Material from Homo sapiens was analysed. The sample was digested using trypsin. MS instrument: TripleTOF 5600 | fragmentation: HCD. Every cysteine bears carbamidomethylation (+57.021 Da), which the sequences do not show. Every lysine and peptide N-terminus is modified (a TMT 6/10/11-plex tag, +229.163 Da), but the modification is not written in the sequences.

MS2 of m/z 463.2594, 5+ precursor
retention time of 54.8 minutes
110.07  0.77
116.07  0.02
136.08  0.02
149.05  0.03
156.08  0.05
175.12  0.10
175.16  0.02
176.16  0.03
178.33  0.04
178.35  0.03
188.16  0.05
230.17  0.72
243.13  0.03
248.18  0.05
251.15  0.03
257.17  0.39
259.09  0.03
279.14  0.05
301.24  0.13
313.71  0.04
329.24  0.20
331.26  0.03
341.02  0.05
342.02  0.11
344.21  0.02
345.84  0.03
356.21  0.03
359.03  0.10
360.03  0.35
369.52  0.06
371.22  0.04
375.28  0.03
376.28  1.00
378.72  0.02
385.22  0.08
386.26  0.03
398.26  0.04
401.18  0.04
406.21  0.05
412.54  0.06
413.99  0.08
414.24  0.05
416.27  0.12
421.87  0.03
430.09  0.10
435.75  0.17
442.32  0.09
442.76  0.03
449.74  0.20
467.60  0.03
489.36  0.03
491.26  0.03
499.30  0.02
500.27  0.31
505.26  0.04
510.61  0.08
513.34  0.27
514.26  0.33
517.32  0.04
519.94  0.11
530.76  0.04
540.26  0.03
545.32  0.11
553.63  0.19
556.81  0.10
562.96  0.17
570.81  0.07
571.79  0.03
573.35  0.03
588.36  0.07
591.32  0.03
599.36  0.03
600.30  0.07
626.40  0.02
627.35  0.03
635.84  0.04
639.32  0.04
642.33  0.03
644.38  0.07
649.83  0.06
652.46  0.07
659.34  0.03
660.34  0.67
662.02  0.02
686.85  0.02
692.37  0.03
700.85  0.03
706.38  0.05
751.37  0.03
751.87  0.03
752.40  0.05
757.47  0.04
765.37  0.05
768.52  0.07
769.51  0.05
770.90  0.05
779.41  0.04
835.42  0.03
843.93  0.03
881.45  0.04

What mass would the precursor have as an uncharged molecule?
2311.261 Da, where the mass equals 5 times (m/z − 1.00728).

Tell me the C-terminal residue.
It is lysine (K).

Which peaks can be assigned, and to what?
376.28: y1 +K, 513.34: y2 +H, 257.17: y2++, 313.71: y3++ +L, 442.76: y5++ +EE, 499.30: y6++ +L, 662.02: y14+++, 329.24: b1 +V, 416.27: b2 +S, 545.32: b3 +E, 660.34: b4 +D, 530.76: b7++ +ERD, 406.21: b8+++ +R, 779.41: b11++ +VLE, 519.94: b11+++, 843.93: b12++ +E, 562.96: b12+++, 398.26: b2-H2O, 642.33: b4-H2O, 600.30: b8-NH3++, 649.83: b9-NH3++, 706.38: b10-NH3++, 770.90: b11-NH3++, 835.42: b12-NH3++, 301.24: a1, 517.32: a3, 243.13: int. LE, 251.15: int. LH, 259.09: int. EE, 401.18: int. DER, 110.07: H immonium, 230.17: tag ion

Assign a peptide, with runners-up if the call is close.
VSEDERDRVLEELHK
Certainty: near certain
Could also be: nothing close

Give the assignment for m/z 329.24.
m/z 329.24 represents b1, namely the first residue (V), charge 1+.

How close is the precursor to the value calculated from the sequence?
+3.0 ppm, based on a calculated m/z of 463.2580.

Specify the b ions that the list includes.
b1, b2, b3, b4, b7, b8, b11 and b12.